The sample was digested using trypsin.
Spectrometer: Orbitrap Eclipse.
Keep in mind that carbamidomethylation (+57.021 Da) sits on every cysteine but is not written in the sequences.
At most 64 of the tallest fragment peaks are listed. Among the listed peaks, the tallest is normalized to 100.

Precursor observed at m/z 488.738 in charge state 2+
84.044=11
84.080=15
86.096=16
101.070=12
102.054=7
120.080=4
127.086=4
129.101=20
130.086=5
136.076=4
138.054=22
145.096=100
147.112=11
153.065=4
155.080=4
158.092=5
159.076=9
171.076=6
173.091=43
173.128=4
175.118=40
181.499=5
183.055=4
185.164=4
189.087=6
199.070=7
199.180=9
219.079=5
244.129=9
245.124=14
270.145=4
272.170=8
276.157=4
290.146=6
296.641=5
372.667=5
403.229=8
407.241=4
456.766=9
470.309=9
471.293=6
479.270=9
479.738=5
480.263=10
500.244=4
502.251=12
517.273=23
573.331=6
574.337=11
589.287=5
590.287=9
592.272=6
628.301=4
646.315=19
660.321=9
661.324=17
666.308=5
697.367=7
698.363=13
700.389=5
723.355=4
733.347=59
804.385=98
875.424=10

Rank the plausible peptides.
TAASENIDR - 99%

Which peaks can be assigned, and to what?
84.044	imm. E-H2O
86.096	imm. L/I
102.054	imm. E
145.096	a2
155.080	b2-H2O
158.092	y1-NH3
159.076	int(AS)
173.091	b2
175.118	y1
244.129	b3
290.146	y2
403.229	y3
500.244	y4-NH3
517.273	y4
628.301	y5-H2O
646.315	y5
733.347	y6
804.385	y7
875.424	y8

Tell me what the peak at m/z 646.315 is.
The ion at m/z 646.315 is y5, corresponding to the last 5 residues (ENIDR), charge 1+.

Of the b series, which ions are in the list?
b2 and b3.

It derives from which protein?
GA protein (GA, Q41016, Pisum sativum), residues 100 to 108 (not unique: other genes encoding it, 1).

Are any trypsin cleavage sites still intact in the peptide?
No, none.